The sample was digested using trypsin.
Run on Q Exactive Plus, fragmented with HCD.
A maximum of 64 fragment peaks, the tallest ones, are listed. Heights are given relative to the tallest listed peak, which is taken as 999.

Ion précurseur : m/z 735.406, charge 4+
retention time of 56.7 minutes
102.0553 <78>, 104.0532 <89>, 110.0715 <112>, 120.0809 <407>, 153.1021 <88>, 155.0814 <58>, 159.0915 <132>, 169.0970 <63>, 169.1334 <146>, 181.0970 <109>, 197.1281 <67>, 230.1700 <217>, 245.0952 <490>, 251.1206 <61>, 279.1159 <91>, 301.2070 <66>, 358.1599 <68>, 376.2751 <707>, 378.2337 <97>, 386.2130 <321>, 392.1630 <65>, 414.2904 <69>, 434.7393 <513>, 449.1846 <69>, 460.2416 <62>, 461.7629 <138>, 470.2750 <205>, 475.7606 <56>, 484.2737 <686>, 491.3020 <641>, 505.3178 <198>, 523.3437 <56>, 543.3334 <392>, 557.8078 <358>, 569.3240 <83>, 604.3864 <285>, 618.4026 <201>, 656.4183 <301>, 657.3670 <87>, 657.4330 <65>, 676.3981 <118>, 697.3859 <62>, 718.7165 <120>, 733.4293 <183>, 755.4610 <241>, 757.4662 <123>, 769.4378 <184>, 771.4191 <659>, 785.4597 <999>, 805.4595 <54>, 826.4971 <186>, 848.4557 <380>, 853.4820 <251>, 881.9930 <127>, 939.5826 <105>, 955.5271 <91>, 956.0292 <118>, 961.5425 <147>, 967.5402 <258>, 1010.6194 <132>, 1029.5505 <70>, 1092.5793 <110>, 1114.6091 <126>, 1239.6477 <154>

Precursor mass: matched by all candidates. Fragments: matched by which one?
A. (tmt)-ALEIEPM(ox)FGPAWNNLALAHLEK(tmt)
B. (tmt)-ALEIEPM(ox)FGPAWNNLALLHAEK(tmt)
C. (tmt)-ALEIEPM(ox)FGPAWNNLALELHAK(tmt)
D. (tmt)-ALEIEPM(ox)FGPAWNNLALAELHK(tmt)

Final answer: A, (tmt)-ALEIEPM(ox)FGPAWNNLALAHLEK(tmt). b and y ions matched in the spectrum: 21 for A, 18 for B, 17 for C and 19 for D.

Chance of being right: 99%
Marked peaks:
Imm-E	102.06
Imm-M	104.05
Imm-H	110.07
Imm-F	120.08
GP internal	155.08
Imm-W	159.09
PA internal	169.10
intact tag	230.17
PM(ox) internal	245.10
b1	301.21
y1	376.28
y4(2+)	378.23
PM(ox)F internal	392.16
b2	414.29
PM(ox)FG internal	449.18
y2	505.32
b3	543.33
y13(3+)	569.32
y3	618.40
b4	656.42
y10(2+)	676.40
y17(3+)	718.72
y4	755.46
a5	757.47
y11(2+)	769.44
b5	785.46
y5	826.50
y13(2+)	853.48
y14(2+)	881.99
y6	939.58
y15(2+)	955.53
y15(2+) isotope	956.03
y7	1010.62
b7	1029.55